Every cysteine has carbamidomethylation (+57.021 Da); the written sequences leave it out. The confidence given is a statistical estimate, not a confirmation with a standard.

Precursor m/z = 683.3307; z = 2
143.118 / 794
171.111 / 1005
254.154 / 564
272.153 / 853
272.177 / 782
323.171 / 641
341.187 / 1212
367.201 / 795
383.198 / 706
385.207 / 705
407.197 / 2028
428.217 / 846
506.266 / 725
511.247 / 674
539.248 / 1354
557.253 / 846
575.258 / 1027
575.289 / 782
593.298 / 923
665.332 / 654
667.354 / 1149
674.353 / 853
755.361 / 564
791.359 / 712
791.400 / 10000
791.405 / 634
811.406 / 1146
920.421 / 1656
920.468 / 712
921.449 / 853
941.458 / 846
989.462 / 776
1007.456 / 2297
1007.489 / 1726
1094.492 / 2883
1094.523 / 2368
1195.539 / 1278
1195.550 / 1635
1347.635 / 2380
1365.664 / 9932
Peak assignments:
* 407.20 = y3 +MEK
* 506.27 = y4 +V
* 593.30 = y5 +S
* 791.40 = y7 +PT
* 920.42 = y8 +E
* 1007.46 = y9 +S
* 1094.49 = y10 +S
* 1195.55 = y11 +T
* 171.11 = b2 +GL
* 575.26 = b6
* 575.29 = y5-H2O
* 989.46 = y9-H2O
* 539.25 = y10-NH3++
* 254.15 = b3-H2O
* 341.19 = b4-H2O
* 428.22 = b5-H2O
* 557.25 = b6-H2O
* 755.36 = b8-H2O
* 941.46 = b10-H2O
* 143.12 = a2
* 385.21 = int(PTSV)
Rank 1: GLTSSEPTSVMEK [0.99]
PTMs: none
Monoisotopic mass: 1364.6493 Da
Error: -1.8 ppm
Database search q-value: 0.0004

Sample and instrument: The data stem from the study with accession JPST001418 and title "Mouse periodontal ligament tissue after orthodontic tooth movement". The origin of the sample is Mus musculus. Proteolysis was carried out with trypsin. MS instrument: TripleTOF 5600.